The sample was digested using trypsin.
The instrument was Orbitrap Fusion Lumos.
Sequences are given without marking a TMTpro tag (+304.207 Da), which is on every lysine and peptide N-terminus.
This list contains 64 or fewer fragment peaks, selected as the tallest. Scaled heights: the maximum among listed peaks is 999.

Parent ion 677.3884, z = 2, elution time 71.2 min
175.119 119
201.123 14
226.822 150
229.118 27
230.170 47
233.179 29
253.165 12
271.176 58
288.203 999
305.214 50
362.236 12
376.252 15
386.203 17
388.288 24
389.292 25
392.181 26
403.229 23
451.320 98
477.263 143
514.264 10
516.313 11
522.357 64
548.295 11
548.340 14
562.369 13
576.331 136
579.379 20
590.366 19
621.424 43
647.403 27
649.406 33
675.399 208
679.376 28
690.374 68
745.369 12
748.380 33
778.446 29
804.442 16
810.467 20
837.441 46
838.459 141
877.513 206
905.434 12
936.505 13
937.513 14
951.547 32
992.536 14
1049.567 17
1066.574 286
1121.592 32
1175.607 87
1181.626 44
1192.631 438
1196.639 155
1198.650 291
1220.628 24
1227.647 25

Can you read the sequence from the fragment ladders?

In neutral form, the 2+ precursor at m/z 677.3884 has a mass of 1352.762 Da.

Beginning at water plus a proton (19.018), read the y ions from the C-terminus:
y1 175.119: +156.101 = R
y2 288.203: +113.084 = L/I
y3 403.229: +115.026 = D
y4 516.313: +113.084 = L/I
y5 679.376: +163.063 = Y
y6 778.446: +99.070 = V
y7 877.513: +99.067 = V
y8 992.536: +115.023 = D
Gap from the last y ion to MH+: 361.23 = G with the terminal +304.21

b-ion ladder, read starting at the N-terminus, from a single proton (1.007):
b1 362.236: +361.229 = G with the terminal +304.21
b2 477.263: +115.027 = D
b3 576.331: +99.068 = V
b4 675.399: +99.068 = V
b5 838.459: +163.060 = Y
b6 951.547: +113.088 = L/I
b7 1066.574: +115.027 = D
Mass difference, last b ion to MH+ minus H2O: 269.18 = maybe L/I + R; order not shown

The matched peptide reads GDVVYLDLR and has a calculated mass of 1352.762 Da. The steps do not tell L from I, so the letters chosen there are not shown by the ladders.

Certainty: near certain
Fragment assignments: [(175.119, "y1+"), (201.123, "int LD-CO"), (229.118, "int LD"), (271.176, "y2-NH3+"), (288.203, "y2+"), (305.214, "whole tag"), (362.236, "b1+"), (386.203, "y3-NH3+"), (392.181, "int YLD"), (403.229, "y3+"), (477.263, "b2+"), (516.313, "y4+"), (548.340, "a3+"), (576.331, "b3+"), (647.403, "a4+"), (675.399, "b4+"), (679.376, "y5+"), (778.446, "y6+"), (810.467, "a5+"), (838.459, "b5+"), (877.513, "y7+"), (951.547, "b6+"), (992.536, "y8+"), (1066.574, "b7+")]